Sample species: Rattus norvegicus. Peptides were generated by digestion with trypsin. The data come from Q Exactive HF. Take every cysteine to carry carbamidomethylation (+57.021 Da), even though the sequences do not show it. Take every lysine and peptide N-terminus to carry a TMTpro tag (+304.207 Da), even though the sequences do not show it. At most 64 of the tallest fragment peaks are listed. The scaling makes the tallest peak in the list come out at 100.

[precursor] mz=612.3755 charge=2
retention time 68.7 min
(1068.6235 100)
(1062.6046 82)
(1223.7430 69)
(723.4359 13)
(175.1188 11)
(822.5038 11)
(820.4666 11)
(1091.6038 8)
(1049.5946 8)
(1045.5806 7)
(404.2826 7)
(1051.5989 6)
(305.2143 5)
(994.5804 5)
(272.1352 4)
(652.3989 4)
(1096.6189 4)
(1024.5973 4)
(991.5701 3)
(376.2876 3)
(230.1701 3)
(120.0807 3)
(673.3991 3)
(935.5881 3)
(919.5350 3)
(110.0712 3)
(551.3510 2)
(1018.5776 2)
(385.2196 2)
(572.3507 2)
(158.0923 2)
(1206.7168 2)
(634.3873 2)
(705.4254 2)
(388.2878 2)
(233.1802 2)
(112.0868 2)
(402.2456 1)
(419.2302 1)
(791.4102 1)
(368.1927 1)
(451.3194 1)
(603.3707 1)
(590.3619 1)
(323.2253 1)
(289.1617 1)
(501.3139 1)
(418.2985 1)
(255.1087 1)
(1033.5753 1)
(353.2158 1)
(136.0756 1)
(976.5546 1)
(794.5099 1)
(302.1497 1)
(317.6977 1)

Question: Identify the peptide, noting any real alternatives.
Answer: VFTAVLNR (0.99)

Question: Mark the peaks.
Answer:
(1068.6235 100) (n/a)
(1062.6046 82) (n/a)
(1223.7430 69) (p)
(723.4359 13) (b4)
(175.1188 11) (y1)
(822.5038 11) (b5)
(820.4666 11) (y7)
(1091.6038 8) (n/a)
(1049.5946 8) (n/a)
(1045.5806 7) (n/a)
(404.2826 7) (b1)
(1051.5989 6) (n/a)
(305.2143 5) (tag ion)
(994.5804 5) (n/a)
(272.1352 4) (y2-NH3)
(652.3989 4) (b3)
(1096.6189 4) (n/a)
(1024.5973 4) (n/a)
(991.5701 3) (n/a)
(376.2876 3) (a1)
(230.1701 3) (n/a)
(120.0807 3) (Imm-F)
(673.3991 3) (y6)
(935.5881 3) (b6)
(919.5350 3) (n/a)
(110.0712 3) (n/a)
(551.3510 2) (b2)
(1018.5776 2) (n/a)
(385.2196 2) (y3-NH3)
(572.3507 2) (y5)
(158.0923 2) (y1-NH3)
(1206.7168 2) (n/a)
(634.3873 2) (b3-H2O)
(705.4254 2) (b4-H2O)
(388.2878 2) (n/a)
(233.1802 2) (n/a)
(112.0868 2) (Imm-R-NH3)
(402.2456 1) (y3)
(419.2302 1) (FTAV internal)
(791.4102 1) (n/a)
(368.1927 1) (n/a)
(451.3194 1) (n/a)
(603.3707 1) (p-H2O++)
(590.3619 1) (n/a)
(323.2253 1) (n/a)
(289.1617 1) (y2)
(501.3139 1) (y4)
(418.2985 1) (n/a)
(255.1087 1) (n/a)
(1033.5753 1) (n/a)
(353.2158 1) (n/a)
(136.0756 1) (n/a)
(976.5546 1) (n/a)
(794.5099 1) (a5)
(302.1497 1) (n/a)
(317.6977 1) (n/a)

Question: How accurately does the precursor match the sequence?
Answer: The theoretical value, m/z 612.3752, yields a relative error of +0.5 ppm.

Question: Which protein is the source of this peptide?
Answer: Ras homolog gene family member T1 (Rhot1, A0A0G2K777), residues 659 to 666.